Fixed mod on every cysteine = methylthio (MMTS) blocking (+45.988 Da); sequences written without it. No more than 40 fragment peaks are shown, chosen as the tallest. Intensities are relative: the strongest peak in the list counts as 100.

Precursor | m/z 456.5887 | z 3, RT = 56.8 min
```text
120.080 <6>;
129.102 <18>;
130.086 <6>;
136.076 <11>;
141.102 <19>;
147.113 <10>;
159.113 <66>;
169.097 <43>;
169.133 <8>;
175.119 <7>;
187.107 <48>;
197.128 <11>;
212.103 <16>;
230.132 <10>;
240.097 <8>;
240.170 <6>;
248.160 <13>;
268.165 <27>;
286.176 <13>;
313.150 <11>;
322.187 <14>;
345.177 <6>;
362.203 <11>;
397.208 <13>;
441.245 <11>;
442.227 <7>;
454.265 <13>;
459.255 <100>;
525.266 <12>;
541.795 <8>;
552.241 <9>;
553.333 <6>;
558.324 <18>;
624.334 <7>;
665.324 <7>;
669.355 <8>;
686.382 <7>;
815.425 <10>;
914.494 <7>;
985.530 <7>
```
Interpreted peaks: 147.113 = y1 +K, 248.160 = y2 +T, 362.203 = y3 +N, 459.255 = y4 +P, 230.132 = y4++, 558.324 = y5 +V, 686.382 = y6 +Q, 815.425 = y7 +E, 914.494 = y8 +V, 985.530 = y9 +A, 541.795 = y10++ +P, 187.107 = b2 +SV, 286.176 = b3 +V, 454.265 = b5 +PA, 553.333 = b6 +V, 129.102 = y1-H2O, 130.086 = y1-NH3, 345.177 = y3-NH3, 441.245 = y4-H2O, 442.227 = y4-NH3, 669.355 = y6-NH3, 169.097 = b2-H2O, 268.165 = b3-H2O, 159.113 = a2, 169.133 = int(VP-CO), 197.128 = int(VP), 212.103 = int(PN), 313.150 = int(PNT), 397.208 = int(PAVE), 525.266 = int(PAVEQ), 624.334 = int(PAVEQV)
Peptide: SVVPAVEQVPNTK
Confidence in the match: near certain, 99%
Lower-ranked matches: none
Modifications: none
Theoretical neutral mass: 1366.7456 Da
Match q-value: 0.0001
Organism: Marchantia polymorpha
Measured neutral mass: 1366.744 Da
Order taken from the database: S1-V2

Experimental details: Organism(s): Marchantia polymorpha. Digest: trypsin. Mass spectrometer: Orbitrap Exploris 480. Fragmentation method: HCD.